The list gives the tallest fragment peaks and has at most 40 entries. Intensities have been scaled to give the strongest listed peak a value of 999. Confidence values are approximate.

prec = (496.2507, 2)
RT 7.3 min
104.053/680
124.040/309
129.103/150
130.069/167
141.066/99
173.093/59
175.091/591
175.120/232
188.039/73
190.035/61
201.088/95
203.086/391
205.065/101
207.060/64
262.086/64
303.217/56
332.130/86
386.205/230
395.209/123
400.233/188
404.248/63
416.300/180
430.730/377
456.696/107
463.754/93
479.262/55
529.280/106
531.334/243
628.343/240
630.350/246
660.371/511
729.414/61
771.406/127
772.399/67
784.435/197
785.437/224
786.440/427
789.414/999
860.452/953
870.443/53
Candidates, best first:
  MAEEDLKR (near certain)
Mods: none
Elemental formula: C40H70N12O15S
Calculated monoisotopic mass: 990.4804 Da
Mass error: +6.5 ppm
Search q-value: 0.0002
Source protein: GDP-mannose 4,6-dehydratase (gmd, A0A8S0WKS7)
Protein positions: 326-333
Species: Acididesulfobacillus acetoxydans
Precursor neutral mass: 990.487 Da
Peak assignments: {"imm M": 104.053, "int AE-28": 173.093, "a2": 175.091, "y1": 175.120, "int AE": 201.088, "b2": 203.086, "y2": 303.217, "b3": 332.130, "y6-18^2": 386.205, "y6^2": 395.209, "y3": 416.300, "y7^2": 430.730, "y5": 660.371, "y6-18": 771.406, "y6": 789.414, "y7": 860.452}
Looks chimeric with: GM[Oxidation]GVVEPQR/2 at m/z 494.75, with b2 205.065, b3 262.086, y3 400.233, y4 529.280, y5 628.343, y7 784.435

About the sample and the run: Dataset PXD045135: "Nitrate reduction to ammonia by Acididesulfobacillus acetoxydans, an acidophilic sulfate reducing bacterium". The biological source of the sample is Acididesulfobacillus acetoxydans. Conditions of this sample: strain: DSM 29876; material: cells; medium: anoxic basal medium with glycerol and yeast extract; time: mid-exponential phase; treatment: sulfate as electron acceptor (20 mM sulfate). Cleavage enzyme: trypsin. Acquisition details: instrument Orbitrap Exploris 480, fragmentation HCD.